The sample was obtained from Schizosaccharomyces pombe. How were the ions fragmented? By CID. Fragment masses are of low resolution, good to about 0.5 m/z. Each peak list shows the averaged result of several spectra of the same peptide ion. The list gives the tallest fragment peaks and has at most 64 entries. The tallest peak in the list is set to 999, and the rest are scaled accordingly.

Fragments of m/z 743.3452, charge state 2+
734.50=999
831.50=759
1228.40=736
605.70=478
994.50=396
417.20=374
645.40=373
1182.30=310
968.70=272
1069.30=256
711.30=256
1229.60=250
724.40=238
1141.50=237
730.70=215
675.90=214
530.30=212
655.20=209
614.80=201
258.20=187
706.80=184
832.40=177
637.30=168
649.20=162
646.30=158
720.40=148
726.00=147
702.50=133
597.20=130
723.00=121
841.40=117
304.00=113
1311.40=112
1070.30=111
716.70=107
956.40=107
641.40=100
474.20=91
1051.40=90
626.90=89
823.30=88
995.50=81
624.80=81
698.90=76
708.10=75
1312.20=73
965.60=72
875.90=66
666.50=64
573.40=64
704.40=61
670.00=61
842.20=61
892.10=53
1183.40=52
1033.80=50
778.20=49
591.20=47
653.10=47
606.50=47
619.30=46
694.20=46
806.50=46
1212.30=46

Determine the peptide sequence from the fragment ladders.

Precursor m/z 743.3452, charge 2+, neutral mass 1484.676 Da.

y-ion series, C-terminus onward, starting at 19.018 (water plus a proton):
y2 304.00: +284.98 = a gap that may be E + R, or V + W (this step gives no order)
y3 417.20: +113.20 = L/I
y4 530.30: +113.10 = L/I
y5 645.40: +115.10 = D
y6 831.50: +186.10 = W
y7 994.50: +163.00 = Y
y8 1141.50: +147.00 = a gap consistent with F, or M(+15.99)
y9 1228.40: +86.90 = S
MH+ exceeds the last y ion by 257.28, corresponding to a gap that may be A + W, or E + K/Q, or R + T (this step gives no order)

b ions, from the N-terminus, starting at a proton (1.007):
b2 258.20: +257.19 = a gap that may be A + W, or E + K/Q, or R + T (this step gives no order)
b 655.20: +397.00 = residues not identified by this step
b 841.40: +186.20 = W
b 956.40: +115.00 = D
b 1069.30: +112.90 = L/I
b 1182.30: +113.00 = L/I
b 1311.40: +129.10 = E
From the last b ion to the whole peptide (MH+ - H2O): 156.27 = R

These steps get as far as [257.19 Da]S[147.00 Da]YWDLLER, leaving the gaps open. Each L may be isoleucine.

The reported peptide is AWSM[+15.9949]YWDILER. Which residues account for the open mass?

257.19: AW, 257.116 by calculation
147.00: M[+15.9949], 147.035 by calculation
Peptide mass: 1484.676 Da (calculated).

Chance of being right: 99%
Identified fragments:
b2	258.20
y2	304.00
y3	417.20
b4-H2O	474.20
y4	530.30
y9-H2O^2	605.70
y9^2	614.80
b5-H2O	637.30
y5	645.40
y5 isotope	646.30
b5	655.20
y10-H2O^2	698.90
y10^2	708.10
parent-H2O^2	734.50
b6-H2O	823.30
y6	831.50
y6 isotope	832.40
b6	841.40
b7	956.40
y7	994.50
y7 isotope	995.50
b8-H2O	1051.40
b8	1069.30
b8 isotope	1070.30
y8	1141.50
b9	1182.30
b9 isotope	1183.40
y9	1228.40
y9 isotope	1229.60
b10	1311.40